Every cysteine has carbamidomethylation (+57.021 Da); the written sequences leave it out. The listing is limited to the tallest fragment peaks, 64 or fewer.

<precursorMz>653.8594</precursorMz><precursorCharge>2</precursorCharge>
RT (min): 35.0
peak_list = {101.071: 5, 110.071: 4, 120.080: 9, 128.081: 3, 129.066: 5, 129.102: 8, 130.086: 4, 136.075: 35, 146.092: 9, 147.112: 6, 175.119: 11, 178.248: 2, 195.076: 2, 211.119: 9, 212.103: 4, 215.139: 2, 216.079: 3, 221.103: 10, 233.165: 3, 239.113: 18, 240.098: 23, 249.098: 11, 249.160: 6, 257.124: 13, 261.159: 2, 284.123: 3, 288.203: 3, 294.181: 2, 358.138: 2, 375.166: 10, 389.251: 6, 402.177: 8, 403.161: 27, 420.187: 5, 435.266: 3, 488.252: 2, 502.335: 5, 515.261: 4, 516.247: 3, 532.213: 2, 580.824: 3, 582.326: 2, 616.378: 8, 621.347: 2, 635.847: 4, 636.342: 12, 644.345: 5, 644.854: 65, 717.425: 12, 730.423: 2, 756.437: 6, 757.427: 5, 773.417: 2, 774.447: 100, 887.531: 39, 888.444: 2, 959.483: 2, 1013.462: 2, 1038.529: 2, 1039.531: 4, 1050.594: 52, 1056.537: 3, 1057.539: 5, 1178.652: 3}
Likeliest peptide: QQYLGTNLTIR (confident, 99%)
Modifications: none
Elemental formula: C57H95N17O18
Theoretical neutral mass: 1305.7041 Da
Bond coverage: 10 of 10
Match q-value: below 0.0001
Observed mass: 1305.704 Da
Residues the ladder does not order: none
Fragment assignments: y7 774.447, precursor-H2O^2 644.854, y9 1050.594, y8 887.531, Imm-Y 136.075, b3-NH3 403.161, b2-NH3 240.098, b2-H2O 239.113, b2 257.124, y6 717.425, y1 175.119, y5 616.378, b3-H2O 402.177, y7-H2O 756.437, y3 389.251, y7-NH3 757.427, b3 420.187, y4 502.335, a1 101.071, b4-H2O 515.261, y10-H2O^2 580.824, y2 288.203, b4-NH3 516.247, y10 1178.652, y8-H2O^2 435.266, int. LT 215.139

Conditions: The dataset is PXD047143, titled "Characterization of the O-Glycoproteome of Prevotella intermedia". Organism: Prevotella intermedia ATCC 25611 = DSM 20706. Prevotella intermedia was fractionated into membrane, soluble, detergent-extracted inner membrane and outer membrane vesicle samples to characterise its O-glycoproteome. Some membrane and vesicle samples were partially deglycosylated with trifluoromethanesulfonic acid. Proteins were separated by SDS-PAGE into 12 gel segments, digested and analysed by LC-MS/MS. Experimental condition: strain: ATCC 25611. Protease: trypsin. Analysis was carried out on Orbitrap Fusion Lumos.